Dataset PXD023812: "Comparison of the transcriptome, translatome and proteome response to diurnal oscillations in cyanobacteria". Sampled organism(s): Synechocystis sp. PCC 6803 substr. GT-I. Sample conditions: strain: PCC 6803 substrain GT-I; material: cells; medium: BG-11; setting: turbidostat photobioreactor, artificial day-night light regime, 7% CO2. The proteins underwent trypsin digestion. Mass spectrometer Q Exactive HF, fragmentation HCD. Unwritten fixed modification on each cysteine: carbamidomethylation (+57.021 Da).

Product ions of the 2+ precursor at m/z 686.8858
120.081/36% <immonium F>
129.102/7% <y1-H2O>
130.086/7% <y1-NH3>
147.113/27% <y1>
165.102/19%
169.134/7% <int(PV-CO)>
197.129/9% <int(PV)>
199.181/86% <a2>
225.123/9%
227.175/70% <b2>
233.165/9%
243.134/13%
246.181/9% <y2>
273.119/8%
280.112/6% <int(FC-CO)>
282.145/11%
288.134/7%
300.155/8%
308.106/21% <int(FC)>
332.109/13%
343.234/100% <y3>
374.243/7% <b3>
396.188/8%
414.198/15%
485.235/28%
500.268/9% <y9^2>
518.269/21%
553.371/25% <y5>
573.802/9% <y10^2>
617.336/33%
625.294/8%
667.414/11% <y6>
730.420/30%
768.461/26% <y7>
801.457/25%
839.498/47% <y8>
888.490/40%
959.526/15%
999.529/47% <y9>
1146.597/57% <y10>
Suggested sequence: ILFCATNPIPVK
Certainty: secure
Mods: only the fixed ones
Elemental formula: C64H105N15O16S
Monoisotopic mass: 1371.7584 Da
Share of listed intensity explained: 66%
Organism: Synechocystis sp.